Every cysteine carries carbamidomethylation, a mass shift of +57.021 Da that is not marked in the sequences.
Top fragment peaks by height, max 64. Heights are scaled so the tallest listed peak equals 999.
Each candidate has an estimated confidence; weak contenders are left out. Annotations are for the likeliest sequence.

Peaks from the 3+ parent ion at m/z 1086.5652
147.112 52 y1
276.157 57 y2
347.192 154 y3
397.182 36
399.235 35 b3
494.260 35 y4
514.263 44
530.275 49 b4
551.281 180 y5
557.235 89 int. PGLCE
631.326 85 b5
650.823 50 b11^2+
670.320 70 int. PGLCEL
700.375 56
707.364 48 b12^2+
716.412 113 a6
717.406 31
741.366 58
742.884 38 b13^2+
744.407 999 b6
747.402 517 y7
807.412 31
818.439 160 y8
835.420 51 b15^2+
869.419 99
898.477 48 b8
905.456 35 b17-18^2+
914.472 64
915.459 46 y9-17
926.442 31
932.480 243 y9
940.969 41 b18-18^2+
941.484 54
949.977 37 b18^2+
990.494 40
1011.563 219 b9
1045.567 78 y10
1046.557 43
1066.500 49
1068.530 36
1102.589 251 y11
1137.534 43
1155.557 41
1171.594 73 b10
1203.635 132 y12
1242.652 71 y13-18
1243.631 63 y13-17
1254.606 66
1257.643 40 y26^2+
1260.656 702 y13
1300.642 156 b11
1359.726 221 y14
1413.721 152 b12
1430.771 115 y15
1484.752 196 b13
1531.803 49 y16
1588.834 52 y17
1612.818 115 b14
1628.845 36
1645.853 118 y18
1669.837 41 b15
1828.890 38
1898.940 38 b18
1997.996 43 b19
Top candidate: RIEMTLPGLCELAQGGTAVGTGLNAPVGFAEK (0.99)
Formula: C141H233N39O45S2; Error: +4.7 ppm; Bonds covered: 27 of 31; Residues whose order the peaks leave open: R1-E3, P7-G8, P26-V27

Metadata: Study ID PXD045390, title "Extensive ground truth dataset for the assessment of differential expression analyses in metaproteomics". Protein cleavage by trypsin. Instrument: Orbitrap Exploris 480; fragmentation: HCD.